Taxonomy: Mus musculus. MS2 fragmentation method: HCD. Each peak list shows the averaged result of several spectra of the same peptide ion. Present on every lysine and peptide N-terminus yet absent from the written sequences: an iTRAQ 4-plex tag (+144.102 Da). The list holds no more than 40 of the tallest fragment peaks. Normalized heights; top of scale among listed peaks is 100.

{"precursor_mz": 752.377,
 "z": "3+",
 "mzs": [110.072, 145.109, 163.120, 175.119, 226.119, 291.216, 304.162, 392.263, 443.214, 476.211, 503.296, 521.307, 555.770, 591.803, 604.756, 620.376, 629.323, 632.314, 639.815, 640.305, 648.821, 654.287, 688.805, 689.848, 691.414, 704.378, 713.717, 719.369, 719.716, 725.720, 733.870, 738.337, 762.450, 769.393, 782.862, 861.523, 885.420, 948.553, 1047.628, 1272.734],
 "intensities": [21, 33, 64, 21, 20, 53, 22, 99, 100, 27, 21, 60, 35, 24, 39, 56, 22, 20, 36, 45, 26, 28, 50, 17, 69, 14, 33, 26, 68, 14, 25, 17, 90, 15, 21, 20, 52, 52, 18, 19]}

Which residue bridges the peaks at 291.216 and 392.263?
They sit 101.047 apart, and that matches threonine (T) (residue mass 101.048).

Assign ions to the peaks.
443.214: b7-H3PO4^2
392.263: y2
762.450: y6
691.414: y5
719.716: prec-H3PO4^3
521.307: y3
620.376: y4
291.216: y1
885.420: b7-H3PO4
948.553: y8
688.805: b11-H2O^2
604.756: b9^2
555.770: b9-H3PO4^2
145.109: intact tag
654.287: b10^2
476.211: b3
648.821: b11-H3PO4^2
733.870: b13-H3PO4^2
503.296: y3-H2O
782.862: b13^2
861.523: y7
632.314: b4
226.119: int(PQ)
1272.734: y11
1047.628: y9
738.337: b12-H2O^2
769.393: b14-H3PO4^2

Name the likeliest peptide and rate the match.
SEDRPSS(+79.97)PQVSVAAVETK
Confidence in the match: 85%
Close rivals: SEDRPS(+79.97)SPQVSVAAVETK [15%]

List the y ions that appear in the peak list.
y1, y2, y3, y4, y5, y6, y7, y8, y9 and y11.